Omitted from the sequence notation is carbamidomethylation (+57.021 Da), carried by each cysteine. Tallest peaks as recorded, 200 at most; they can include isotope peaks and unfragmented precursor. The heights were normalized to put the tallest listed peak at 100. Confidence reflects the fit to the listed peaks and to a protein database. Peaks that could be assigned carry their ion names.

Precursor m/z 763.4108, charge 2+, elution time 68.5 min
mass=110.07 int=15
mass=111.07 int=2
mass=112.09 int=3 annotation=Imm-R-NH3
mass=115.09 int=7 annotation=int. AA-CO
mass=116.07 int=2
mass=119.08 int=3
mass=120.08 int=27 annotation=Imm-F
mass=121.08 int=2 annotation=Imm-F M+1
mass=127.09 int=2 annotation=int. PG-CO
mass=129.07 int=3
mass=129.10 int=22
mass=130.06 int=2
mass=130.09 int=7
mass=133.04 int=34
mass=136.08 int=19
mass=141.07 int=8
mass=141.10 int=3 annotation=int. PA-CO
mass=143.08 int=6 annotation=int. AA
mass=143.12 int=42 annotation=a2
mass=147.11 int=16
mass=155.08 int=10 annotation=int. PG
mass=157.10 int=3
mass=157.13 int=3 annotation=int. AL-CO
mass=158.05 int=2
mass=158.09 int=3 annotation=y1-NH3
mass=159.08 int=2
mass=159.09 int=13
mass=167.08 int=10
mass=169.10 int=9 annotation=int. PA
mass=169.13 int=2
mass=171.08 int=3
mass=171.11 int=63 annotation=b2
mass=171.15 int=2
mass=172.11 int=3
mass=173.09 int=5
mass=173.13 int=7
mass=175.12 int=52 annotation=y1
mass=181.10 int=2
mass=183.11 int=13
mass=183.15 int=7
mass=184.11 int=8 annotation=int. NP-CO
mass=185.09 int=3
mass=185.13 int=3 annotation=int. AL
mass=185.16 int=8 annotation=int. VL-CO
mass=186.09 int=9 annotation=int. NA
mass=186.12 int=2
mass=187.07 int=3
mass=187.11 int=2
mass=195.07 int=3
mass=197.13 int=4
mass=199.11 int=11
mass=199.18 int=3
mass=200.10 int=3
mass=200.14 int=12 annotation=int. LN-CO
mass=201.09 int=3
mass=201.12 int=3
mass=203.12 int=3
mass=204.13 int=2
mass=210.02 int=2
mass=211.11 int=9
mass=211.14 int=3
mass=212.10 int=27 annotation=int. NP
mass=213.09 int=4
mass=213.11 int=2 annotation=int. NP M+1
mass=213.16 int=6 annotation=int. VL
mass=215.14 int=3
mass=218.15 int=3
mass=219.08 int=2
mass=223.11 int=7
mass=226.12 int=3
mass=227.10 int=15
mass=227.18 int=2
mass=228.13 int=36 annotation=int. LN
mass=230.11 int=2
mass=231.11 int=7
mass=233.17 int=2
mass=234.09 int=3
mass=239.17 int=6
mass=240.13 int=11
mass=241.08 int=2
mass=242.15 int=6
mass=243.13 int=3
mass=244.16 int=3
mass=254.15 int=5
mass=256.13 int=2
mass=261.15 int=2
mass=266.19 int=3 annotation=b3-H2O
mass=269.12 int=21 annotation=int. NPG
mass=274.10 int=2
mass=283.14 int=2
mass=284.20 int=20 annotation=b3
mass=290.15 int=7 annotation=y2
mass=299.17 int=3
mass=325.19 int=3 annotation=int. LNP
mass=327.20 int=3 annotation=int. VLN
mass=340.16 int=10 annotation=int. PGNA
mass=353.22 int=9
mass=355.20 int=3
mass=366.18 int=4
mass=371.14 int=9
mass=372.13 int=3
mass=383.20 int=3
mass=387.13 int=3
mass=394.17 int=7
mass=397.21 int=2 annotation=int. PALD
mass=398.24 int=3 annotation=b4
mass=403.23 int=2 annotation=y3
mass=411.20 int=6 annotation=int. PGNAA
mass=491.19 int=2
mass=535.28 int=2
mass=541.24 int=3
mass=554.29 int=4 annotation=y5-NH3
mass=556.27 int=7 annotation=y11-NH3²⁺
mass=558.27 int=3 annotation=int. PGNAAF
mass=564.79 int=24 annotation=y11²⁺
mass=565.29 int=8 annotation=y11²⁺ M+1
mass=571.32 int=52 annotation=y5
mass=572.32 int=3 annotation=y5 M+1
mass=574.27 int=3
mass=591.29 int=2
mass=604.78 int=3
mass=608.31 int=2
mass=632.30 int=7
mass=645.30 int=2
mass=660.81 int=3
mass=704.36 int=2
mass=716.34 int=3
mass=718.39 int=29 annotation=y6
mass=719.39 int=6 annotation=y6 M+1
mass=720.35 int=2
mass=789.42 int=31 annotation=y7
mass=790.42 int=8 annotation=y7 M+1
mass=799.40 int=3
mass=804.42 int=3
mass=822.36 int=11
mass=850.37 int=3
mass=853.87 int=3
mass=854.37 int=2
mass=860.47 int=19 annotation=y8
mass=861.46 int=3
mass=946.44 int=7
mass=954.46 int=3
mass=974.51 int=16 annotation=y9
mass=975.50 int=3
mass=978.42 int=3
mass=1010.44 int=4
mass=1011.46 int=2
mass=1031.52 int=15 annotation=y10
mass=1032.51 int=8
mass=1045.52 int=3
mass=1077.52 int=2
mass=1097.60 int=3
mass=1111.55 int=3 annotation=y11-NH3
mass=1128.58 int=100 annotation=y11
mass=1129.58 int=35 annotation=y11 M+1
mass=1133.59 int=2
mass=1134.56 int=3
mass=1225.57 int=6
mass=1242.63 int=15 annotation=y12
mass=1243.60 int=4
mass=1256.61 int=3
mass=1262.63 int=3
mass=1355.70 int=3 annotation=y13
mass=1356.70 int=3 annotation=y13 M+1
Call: AVLNPGNAAFPALDR [confident]
Modifications: none
Formula: C68H108N20O20
Matched intensity: 60%
Bonds covered: 12 of 14
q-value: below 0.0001
From protein: Clp R domain-containing protein (PANT1444_LOCUS13541, A0A7S0HT39)
Protein positions: 119-133
Taxon: Phaeocystis antarctica

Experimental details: Sample origin: Phaeocystis antarctica. Enzyme used for proteolysis: trypsin. Analysis was carried out on Q Exactive.